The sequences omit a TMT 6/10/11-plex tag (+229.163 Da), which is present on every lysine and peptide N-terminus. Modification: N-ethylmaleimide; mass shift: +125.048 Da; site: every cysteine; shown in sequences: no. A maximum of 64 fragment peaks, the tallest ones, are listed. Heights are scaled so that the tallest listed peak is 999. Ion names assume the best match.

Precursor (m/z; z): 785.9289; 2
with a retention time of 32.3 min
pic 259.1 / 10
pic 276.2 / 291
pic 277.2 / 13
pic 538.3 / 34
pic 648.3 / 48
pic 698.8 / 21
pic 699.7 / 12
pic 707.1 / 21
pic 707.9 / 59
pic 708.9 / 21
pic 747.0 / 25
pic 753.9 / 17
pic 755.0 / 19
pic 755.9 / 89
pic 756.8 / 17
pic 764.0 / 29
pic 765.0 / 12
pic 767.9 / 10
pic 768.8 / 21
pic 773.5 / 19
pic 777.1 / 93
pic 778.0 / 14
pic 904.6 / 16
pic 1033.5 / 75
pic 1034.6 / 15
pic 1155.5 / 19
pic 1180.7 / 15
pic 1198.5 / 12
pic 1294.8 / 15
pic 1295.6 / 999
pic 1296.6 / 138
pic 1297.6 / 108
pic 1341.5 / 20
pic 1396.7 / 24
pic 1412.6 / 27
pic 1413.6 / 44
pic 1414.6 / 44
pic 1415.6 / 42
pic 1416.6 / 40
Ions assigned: 276.2 y2 +TR, 538.3 y4 +FD, 773.5 b2 +WK, 1033.5 b4 +ME, 1180.7 b5 +F, 1295.6 b6 +D, 648.3 b6^2, 1396.7 b7 +T, 698.8 b7^2, 777.1 prec-18^2, 1034.6 b4 13C, 1296.6 b6 13C
Interpretation: WKMEFDTR
Confidence: high, 99%
Formula: C66[13C]8H113N15[15N]2O18S | Calculated monoisotopic mass: 1569.8379 Da | Precursor error: +3.4 ppm | Intensity explained: 70% | Cleavages seen: 5 of 7 | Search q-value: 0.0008 | Protein's organism: Mus musculus | Measured neutral mass: 1569.843 Da | Residues the ladder does not order: W1-K2, M3-E4

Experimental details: The sample analysed here came from Mus musculus. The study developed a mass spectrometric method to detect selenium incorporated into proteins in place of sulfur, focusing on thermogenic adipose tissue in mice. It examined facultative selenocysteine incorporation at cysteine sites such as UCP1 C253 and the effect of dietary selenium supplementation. Proteins were proteolysed with trypsin. Instrument: LTQ Orbitrap Velos; fragmentation: CID. MS2 resolution: low (0.5 m/z tolerance).